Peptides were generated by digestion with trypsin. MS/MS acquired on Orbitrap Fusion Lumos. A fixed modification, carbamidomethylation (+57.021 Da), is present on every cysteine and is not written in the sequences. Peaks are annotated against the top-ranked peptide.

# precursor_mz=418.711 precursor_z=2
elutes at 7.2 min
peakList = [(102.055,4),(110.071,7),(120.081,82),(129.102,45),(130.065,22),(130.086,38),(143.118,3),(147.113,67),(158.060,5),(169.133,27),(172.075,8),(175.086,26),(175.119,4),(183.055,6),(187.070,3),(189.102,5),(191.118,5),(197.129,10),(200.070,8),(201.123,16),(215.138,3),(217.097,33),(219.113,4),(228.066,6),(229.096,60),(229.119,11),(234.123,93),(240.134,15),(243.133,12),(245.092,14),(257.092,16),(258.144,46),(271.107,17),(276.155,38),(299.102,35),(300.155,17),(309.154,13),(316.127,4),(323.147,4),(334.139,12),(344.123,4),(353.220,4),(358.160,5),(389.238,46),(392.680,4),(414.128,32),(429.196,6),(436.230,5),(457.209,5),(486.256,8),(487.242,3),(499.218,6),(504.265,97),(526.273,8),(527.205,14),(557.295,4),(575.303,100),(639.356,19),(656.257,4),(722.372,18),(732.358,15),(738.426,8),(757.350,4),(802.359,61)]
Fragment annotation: 147.11 [y1 +K]; 276.16 [y2 +E]; 389.24 [y3 +L]; 504.27 [y4 +D]; 575.30 [y5 +A]; 722.37 [y6 +F]; 129.10 [y1-H2O]; 130.09 [y1-NH3]; 258.14 [y2-H2O]; 486.26 [y4-H2O]; 487.24 [y4-NH3]; 557.30 [y5-H2O]; 245.09 [b2-NH3]; 316.13 [b3-NH3]; 234.12 [a2]; 187.07 [int. AD]; 191.12 [int. FA-CO]; 201.12 [int. DL-CO]; 215.14 [int. LE-CO]; 219.11 [int. FA]; 229.12 [int. DL]; 243.13 [int. LE]; 300.16 [int. ADL]; 334.14 [int. FAD]; 358.16 [int. DLE]; 429.20 [int. ADLE]; 102.06 [imm(E)]; 120.08 [imm(F)]
Likeliest peptide: NFADLEK, probability 99%
Modifications: none
Elemental formula: C37H57N9O13
Calculated mass: 835.4076 Da
Matched intensity: 60%
Bonds covered: 6 of 6
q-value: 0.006
Precursor neutral mass: 835.407 Da
Residues the ladder does not order: none